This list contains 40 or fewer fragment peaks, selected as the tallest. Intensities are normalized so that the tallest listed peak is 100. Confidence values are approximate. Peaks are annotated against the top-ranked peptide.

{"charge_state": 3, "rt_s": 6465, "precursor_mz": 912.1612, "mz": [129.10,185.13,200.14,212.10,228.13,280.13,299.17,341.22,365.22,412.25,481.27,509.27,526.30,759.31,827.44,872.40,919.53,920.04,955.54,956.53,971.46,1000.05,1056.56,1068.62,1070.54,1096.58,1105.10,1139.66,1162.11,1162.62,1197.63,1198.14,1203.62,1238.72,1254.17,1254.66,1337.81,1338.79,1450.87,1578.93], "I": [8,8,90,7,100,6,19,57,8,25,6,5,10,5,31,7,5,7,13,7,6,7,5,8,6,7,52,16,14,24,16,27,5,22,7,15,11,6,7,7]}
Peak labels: 365.22: y3, 827.44: y7, 955.54: y8, 1068.62: y9, 1139.66: y10, 1238.72: y11, 1337.81: y12, 1450.87: y13, 1578.93: y14, 919.53: y17²⁺, 1056.56: y19²⁺, 1105.10: y20²⁺, 1162.11: y21²⁺, 1197.63: y22²⁺, 1254.17: y23²⁺, 228.13: b2, 341.22: b3, 412.25: b4, 526.30: b5, 129.10: y1-H2O, 1096.58: y20-NH3²⁺, 509.27: b5-NH3, 200.14: a2, 185.13: internal-IA, 212.10: internal-NP, 299.17: internal-IAN, 1162.62: y21²⁺ isotope, 1198.14: y22²⁺ isotope
Proposed sequence: NIIANPNC[+57.0215]STAQLVVALKPLHDFAK, 0.99
PTMs: carbamidomethylation on C8; Precursor mass error: -0.7 ppm; Share of listed intensity explained: 88%; Bonds covered: 15 of 24; Neutral mass: 2733.462 Da

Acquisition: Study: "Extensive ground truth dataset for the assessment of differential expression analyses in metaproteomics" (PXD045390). The peptides come from proteins digested with trypsin. Instrument used: Orbitrap Exploris 480. Fragmentation used: HCD.